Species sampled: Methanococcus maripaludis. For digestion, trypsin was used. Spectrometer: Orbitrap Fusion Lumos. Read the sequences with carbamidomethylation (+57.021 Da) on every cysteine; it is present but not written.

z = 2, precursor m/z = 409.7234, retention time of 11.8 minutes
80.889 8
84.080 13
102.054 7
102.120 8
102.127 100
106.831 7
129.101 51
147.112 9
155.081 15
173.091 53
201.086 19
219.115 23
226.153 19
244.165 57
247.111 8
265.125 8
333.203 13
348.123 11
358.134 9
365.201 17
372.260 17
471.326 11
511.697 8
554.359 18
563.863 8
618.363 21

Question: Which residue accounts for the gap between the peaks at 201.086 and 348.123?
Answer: Gap: 147.037 | Match: methionine (M) with oxidation | Residue mass: 147.035

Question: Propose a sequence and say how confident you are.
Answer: AEM[+15.9949]VKPK 0.99

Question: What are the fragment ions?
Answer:
84.080 imm(K-NH3)
102.054 imm(E)
129.101 y1-H2O
147.112 y1
173.091 a2
201.086 b2
219.115 internal M[+15.9949]V-CO
226.153 y2-H2O
244.165 y2
247.111 internal M[+15.9949]V
348.123 b3
365.201 y6-H2O++
372.260 y3
471.326 y4
618.363 y5

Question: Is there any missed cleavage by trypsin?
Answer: Missed sites: 0.

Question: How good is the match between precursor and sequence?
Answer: Compared with the calculated m/z (409.7257), the error amounts to -5.5 ppm.

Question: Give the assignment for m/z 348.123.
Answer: m/z 348.123 = b3; the first 3 residues (AEM), charge 1+.